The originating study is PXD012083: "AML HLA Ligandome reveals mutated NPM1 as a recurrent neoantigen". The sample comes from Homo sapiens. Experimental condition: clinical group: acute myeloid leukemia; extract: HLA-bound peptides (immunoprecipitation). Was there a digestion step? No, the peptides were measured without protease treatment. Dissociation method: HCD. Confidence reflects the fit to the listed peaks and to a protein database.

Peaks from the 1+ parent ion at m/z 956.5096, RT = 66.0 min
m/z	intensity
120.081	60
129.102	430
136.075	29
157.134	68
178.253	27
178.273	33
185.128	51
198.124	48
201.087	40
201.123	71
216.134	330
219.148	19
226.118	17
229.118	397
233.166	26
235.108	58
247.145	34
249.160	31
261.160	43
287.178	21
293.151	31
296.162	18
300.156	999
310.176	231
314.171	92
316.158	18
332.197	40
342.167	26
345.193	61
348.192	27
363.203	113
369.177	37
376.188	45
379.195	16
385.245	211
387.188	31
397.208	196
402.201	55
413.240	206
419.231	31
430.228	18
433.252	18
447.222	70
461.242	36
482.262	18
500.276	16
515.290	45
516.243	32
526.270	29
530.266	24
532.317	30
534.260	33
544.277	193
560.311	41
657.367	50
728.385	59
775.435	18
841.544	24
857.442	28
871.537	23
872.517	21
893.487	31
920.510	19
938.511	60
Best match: VEAIFSKY, very high, 99%
Mods: none; Molecular formula: C46H69N9O13; Calculated mass: 955.5015 Da; Precursor mass error: +0.9 ppm; Bond coverage: 7 of 7; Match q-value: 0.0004; Neutral mass: 955.502 Da; Residues the ladder does not order: none
Peak assignments:
120.081	60	Imm-F
129.102	430	?
136.075	29	Imm-Y
157.134	68	int(AI-CO)
178.253	27	?
178.273	33	?
185.128	51	int(AI)
198.124	48	int(SK-H2O)
201.087	40	int(EA)
201.123	71	a2
216.134	330	int(SK)
219.148	19	?
226.118	17	?
229.118	397	b2
233.166	26	int(IF-CO)
235.108	58	int(FS)
247.145	34	?
249.160	31	?
261.160	43	int(IF)
287.178	21	?
293.151	31	?
296.162	18	int(EAI-H2O)
300.156	999	b3
310.176	231	y2
314.171	92	int(EAI)
316.158	18	?
332.197	40	int(AIF)
342.167	26	?
345.193	61	int(FSK-H2O)
348.192	27	int(IFS)
363.203	113	int(FSK)
369.177	37	?
376.188	45	?
379.195	16	y3-H2O
385.245	211	a4
387.188	31	?
397.208	196	y3
402.201	55	?
413.240	206	b4
419.231	31	int(AIFS)
430.228	18	?
433.252	18	?
447.222	70	?
461.242	36	int(EAIF)
482.262	18	?
500.276	16	?
515.290	45	?
516.243	32	?
526.270	29	y4-H2O
530.266	24	?
532.317	30	a5
534.260	33	?
544.277	193	y4
560.311	41	b5
657.367	50	y5
728.385	59	?
775.435	18	b7
841.544	24	?
857.442	28	y7
871.537	23	?
872.517	21	?
893.487	31	?
920.510	19	?
938.511	60	?